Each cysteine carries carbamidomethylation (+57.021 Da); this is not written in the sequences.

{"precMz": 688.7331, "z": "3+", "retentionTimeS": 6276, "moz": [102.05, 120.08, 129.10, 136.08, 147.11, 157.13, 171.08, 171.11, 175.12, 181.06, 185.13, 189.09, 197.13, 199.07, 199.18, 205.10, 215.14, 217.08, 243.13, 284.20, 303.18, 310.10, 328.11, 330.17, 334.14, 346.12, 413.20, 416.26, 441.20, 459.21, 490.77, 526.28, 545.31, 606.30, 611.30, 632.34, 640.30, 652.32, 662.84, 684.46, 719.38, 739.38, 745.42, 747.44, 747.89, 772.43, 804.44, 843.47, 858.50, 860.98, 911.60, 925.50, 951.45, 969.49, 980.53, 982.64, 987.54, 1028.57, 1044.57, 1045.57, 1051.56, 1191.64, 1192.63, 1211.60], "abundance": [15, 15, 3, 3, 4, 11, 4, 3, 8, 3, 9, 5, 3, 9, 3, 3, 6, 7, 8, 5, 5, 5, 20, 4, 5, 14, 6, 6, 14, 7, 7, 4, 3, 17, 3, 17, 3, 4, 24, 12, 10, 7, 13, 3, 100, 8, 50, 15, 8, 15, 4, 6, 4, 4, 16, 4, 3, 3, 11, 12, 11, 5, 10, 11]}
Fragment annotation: 147.11 [y1], 684.46 [y6], 911.60 [y8], 982.64 [y9], 640.30 [b6], 739.38 [b7], 129.10 [y1-H2O], 951.45 [b9-H2O], 171.11 [a2], 102.05 [E immonium]
Match: PTNVNNVETLANIPIILTK
Estimated confidence: 55%
Other possibilities: something else (45%)
Precursor neutral mass: 2063.177 Da

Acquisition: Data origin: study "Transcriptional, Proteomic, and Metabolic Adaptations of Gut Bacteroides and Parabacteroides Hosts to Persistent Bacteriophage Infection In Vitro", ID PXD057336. For digestion, trypsin was used. The spectra come from Orbitrap Exploris 480, and fragmentation was by HCD.